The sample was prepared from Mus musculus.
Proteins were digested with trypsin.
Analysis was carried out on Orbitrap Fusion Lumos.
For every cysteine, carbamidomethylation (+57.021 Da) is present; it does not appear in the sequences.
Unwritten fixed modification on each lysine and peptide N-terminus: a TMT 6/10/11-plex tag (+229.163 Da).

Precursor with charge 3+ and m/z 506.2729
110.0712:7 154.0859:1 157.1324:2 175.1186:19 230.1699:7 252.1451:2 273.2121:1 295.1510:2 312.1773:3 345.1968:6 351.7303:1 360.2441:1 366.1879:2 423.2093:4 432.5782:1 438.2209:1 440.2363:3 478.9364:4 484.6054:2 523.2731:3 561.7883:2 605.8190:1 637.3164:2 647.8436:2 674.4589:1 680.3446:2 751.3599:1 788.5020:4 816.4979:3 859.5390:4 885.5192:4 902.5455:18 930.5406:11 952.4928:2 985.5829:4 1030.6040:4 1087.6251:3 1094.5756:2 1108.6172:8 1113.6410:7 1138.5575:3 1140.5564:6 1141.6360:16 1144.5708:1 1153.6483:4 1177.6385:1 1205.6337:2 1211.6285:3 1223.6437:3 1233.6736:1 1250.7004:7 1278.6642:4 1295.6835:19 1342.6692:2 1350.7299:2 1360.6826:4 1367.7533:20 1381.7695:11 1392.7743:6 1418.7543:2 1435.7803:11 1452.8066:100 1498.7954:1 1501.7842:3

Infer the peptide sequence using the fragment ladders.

Converting the precursor at m/z 506.2729 (3+) to neutral mass gives 1515.797 Da.

y series, read from the C-terminus, starting from water plus a proton (19.018):
y1 175.1186: +156.1008 = R
y2 312.1773: +137.0587 = H
y3 440.2363: +128.0590 = Q
The whole peptide (MH+) lies 1076.57 above the last y ion, matching a stretch of undetermined residues

Start at 1.007 (a proton) and follow the b series from the N-terminus:
b1 345.1968: +344.1895 = D with the terminal +229.16
b3 816.4979: +471.3011 = a gap that could be K(+229.16) + N
b4 930.5406: +114.0427 = N
b6 1205.6337: +275.0931 = a gap that could be M(+15.99) + Q
Gap between the last b ion and the whole peptide (MH+, less water): 293.16 = a gap that could be H + R

Joining the ladders at b 930.5406 and y 440.2363: 147.03 = M(+15.99)

Together the steps give D[471.3011 Da]NM(ox)QHR, with each open stretch written as its mass.

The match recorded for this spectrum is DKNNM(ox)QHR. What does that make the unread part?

K(tmt)N weighs 471.301, for the gap of 471.3011.
The whole peptide comes to 1515.798 Da, against 1515.797 measured.

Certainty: high, 99%
Matched peaks: 175.12 = y_1+, 902.55 = a_4+, 1141.64 = b_6-CH4SO+, 930.54 = b_4+, 1108.62 = y_7-CH4SO+, 110.07 = immonium H, 230.17 = cleaved tag, 345.20 = b_1+, 788.50 = a_3+, 423.21 = y_3-NH3+, 440.24 = y_3+, 816.50 = b_3+, 312.18 = y_2+, 523.27 = y_4-CH4SO+, 295.15 = y_2-NH3+, 637.32 = y_5-CH4SO+, 1205.63 = b_6+, 674.46 = a_2+, 751.36 = y_6-CH4SO+, 1177.64 = a_6+, 351.73 = b_2++